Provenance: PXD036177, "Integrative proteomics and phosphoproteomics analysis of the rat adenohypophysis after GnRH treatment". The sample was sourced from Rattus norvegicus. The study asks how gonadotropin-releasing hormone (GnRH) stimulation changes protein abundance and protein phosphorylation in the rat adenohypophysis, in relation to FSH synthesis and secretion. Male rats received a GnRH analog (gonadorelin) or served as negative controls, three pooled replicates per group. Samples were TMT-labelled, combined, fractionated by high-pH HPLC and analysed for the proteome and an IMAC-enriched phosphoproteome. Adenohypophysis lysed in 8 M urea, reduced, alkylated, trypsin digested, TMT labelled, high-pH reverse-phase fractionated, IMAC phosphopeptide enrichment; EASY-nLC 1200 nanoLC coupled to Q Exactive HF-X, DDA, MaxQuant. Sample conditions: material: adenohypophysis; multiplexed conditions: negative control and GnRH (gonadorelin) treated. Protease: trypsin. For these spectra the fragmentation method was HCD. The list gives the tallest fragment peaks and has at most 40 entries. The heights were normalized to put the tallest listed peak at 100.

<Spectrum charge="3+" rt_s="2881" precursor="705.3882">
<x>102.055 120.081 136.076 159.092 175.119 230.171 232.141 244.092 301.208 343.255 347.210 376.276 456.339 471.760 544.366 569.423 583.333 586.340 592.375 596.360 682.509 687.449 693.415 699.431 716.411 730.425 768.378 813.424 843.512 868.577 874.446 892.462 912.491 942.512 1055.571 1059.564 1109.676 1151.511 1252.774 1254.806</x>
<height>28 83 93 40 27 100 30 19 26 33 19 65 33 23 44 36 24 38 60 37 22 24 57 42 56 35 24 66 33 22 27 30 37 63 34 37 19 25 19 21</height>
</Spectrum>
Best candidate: (tmt)-QEVINELFVTEASHLR - 99%
Formula: C91[13C]4H153N24[15N]O29
Theoretical neutral mass: 2113.1371 Da
Precursor mass error: +2.7 ppm
Share of listed intensity explained: 35%
Bonds covered: 8 of 15
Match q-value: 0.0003
Assignments: imm E at 102.055; imm F at 120.081; y1 at 175.119; tag ion at 230.171; y5 at 583.333; b3 at 586.340; b4 at 699.431; y7 at 813.424; y8 at 912.491; b6 at 942.512; y9 at 1059.564